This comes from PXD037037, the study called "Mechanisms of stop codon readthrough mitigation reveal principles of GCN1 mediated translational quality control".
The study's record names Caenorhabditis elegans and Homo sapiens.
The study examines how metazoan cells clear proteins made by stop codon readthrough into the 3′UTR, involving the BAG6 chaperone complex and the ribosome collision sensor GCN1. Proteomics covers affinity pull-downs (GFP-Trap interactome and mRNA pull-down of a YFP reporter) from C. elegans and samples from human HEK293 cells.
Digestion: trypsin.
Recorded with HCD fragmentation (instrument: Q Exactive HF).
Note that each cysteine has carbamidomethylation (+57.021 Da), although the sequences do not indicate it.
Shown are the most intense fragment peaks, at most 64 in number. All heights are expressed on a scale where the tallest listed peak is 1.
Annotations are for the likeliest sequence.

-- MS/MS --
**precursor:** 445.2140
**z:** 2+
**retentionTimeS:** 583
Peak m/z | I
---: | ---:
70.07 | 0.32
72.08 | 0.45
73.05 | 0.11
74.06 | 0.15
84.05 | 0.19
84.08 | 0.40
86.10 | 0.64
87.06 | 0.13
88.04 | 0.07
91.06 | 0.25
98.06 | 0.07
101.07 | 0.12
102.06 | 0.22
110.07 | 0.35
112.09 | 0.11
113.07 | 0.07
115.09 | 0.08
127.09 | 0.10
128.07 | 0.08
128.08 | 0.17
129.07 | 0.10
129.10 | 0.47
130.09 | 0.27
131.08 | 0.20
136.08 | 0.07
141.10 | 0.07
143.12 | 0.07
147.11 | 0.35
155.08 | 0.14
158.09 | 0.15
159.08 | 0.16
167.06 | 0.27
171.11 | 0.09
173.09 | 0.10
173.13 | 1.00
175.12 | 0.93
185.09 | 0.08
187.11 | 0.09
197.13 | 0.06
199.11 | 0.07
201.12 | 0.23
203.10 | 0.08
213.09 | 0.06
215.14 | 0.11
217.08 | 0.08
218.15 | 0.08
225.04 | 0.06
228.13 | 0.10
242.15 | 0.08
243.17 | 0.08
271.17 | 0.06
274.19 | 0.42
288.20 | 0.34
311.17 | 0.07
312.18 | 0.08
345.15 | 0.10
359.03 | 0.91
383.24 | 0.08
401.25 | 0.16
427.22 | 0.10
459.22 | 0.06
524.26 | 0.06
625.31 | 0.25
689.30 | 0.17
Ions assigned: y1+ +R = 175.12, y2+ +H = 312.18, y3+ +M(ox) = 459.22, y5+ +TE = 689.30, y5++ = 345.15, b2+ +SL = 201.12, y1-NH3+ = 158.09, y4-CH4SO+ = 524.26, y5-CH4SO+ = 625.31, a2+ = 173.13, imm T = 74.06, imm E-H2O = 84.05, imm L/I = 86.10, imm E = 102.06, imm H = 110.07, imm R-NH3 = 112.09
Top hit: SLTEM(ox)HR (prob. 90%)
Calculated monoisotopic mass: 888.4124 Da
Error: +1.2 ppm
Intensity explained: 37%
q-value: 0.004
Protein: Eukaryotic translation initiation factor 3 subunit E (eif-3.E, O61820)
Position in protein: 36-42
Species: Caenorhabditis elegans
Observed mass: 888.413 Da
Residues whose order the peaks leave open: S1-L2, T3-E4